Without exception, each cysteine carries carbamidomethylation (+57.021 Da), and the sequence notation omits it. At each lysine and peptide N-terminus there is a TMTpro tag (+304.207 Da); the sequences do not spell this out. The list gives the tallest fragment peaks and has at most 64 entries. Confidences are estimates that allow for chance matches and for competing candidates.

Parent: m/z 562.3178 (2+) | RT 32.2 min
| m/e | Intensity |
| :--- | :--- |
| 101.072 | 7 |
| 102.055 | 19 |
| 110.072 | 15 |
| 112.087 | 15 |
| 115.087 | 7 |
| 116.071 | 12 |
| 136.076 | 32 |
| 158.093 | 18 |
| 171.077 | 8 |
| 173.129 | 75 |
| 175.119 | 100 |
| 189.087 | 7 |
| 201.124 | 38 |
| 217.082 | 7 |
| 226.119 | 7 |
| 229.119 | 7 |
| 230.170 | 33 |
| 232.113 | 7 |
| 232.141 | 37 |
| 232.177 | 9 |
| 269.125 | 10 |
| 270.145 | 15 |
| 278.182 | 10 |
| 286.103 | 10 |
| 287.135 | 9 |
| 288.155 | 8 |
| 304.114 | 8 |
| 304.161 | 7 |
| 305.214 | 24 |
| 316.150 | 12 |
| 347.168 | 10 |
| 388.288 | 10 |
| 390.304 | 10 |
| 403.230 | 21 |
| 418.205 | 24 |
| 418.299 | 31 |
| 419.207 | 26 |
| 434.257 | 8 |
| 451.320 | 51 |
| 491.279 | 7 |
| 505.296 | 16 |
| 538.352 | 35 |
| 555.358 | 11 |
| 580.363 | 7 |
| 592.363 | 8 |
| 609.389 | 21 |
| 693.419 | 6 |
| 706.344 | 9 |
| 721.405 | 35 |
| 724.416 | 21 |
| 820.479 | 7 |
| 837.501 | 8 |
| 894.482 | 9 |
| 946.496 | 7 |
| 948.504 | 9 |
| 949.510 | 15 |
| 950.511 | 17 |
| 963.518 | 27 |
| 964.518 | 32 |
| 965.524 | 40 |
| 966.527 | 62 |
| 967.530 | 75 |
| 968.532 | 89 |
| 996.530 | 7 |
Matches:
1. LSSEVER, 0.95
Mods: only the fixed ones; Formula: C41[13C]7H83N11[15N]2O17; Error: +0.4 ppm; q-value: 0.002
Ions assigned: 102.06 (imm E); 112.09 (imm R-NH3); 158.09 (y1-NH3); 175.12 (y1); 286.10 (int(SSE-H2O)); 287.14 (y2-NH3); 304.11 (int(SSE)); 304.16 (y2); 305.21 (intact tag); 316.15 (int(SEV)); 390.30 (a1); 403.23 (y3); 418.30 (b1); 592.36 (b3); 706.34 (y6); 721.41 (b4); 820.48 (b5); 949.51 (b6); 950.51 (b6 13C)

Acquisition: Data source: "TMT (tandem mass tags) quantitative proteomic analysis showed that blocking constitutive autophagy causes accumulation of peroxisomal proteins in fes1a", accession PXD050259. Sample origin: Arabidopsis thaliana. Recorded for this sample: material: seedlings; medium: MS solid medium. Digestion of the proteins employed trypsin. Instrument used: Q Exactive HF. Fragmentation used: HCD.